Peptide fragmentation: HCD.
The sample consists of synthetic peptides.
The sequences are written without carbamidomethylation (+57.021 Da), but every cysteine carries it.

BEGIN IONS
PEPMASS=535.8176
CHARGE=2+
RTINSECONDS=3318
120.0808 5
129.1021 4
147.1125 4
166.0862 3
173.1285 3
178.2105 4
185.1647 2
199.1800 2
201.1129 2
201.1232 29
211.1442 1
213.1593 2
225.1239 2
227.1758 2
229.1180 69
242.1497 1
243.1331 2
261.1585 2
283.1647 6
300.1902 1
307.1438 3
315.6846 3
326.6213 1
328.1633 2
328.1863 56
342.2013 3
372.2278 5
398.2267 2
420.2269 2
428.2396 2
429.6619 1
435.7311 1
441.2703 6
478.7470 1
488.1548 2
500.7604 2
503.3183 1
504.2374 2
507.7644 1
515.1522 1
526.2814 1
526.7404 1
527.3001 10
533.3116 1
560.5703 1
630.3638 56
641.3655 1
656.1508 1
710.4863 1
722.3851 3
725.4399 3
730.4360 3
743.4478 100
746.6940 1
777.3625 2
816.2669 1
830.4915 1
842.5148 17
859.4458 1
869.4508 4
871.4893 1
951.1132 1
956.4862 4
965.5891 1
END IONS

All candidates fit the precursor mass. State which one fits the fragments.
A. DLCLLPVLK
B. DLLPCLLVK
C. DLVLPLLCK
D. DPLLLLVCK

C, sequence DLVLPLLCK. Count the b and y ions that match: 3 for A, 4 for B, 12 for C and 2 for D.

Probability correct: 99%
Fragment matches:
mz,ion
147.1125,y1
307.1438,y2
420.2269,y3
533.3116,y4
630.3638,y5
315.6846,y5++
743.4478,y6
372.2278,y6++
842.5148,y7
229.1180,b2
328.1863,b3
441.2703,b4
129.1021,y1-H2O
201.1232,a2
300.1902,a3
527.3001,precursor-NH3++
185.1647,internal LV-CO
199.1800,internal LL-CO
211.1442,internal LP
213.1593,internal LV
227.1758,internal LL